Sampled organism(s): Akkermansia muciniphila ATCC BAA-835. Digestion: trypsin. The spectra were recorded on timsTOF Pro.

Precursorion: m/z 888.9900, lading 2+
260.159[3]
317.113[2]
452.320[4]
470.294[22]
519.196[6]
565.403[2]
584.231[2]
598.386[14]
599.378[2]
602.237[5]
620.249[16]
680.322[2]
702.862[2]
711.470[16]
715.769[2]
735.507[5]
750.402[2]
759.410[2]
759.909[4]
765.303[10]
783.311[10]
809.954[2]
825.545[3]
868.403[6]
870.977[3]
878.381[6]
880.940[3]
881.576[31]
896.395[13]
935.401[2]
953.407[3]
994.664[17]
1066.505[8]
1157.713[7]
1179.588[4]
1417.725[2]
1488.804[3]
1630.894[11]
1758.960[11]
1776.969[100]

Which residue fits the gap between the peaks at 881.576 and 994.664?
For a gap of 113.088, the match is leucine or isoleucine (L/I), with residue mass 113.084.

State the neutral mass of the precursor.
Computed: 1775.965 Da. Method: (m/z − 1.00728) × 2.

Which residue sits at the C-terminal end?
Q = glutamine.

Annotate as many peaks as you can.
y2 (260.159) | y4 (470.294) | y5 (598.386) | y6 (711.470) | y8 (881.576) | y9 (994.664) | y10 (1157.713) | y15^2 (809.954) | b6 (519.196) | b7 (620.249) | b8 (783.311) | b9 (896.395) | b10 (953.407) | b11 (1066.505) | b12 (1179.588) | b14^2 (702.862) | b15^2 (759.410) | b16 (1630.894) | b7-H2O (602.237) | b8-H2O (765.303) | b9-H2O (878.381) | b10-H2O (935.401) | b15-H2O^2 (750.402) | a9 (868.403) | prec (1776.969) | ILKP internal (452.320) | b15^2 M+1 (759.909)

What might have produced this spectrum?
GTGTSDTYIGILKPIIQ - very high

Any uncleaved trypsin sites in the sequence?
No site was missed.

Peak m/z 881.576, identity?
Assignment for m/z 881.576: y8, i.e. the last 8 residues (GILKPIIQ), charge 1+.

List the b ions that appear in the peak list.
b6, b7, b8, b9, b10, b11, b12, b14, b15 and b16.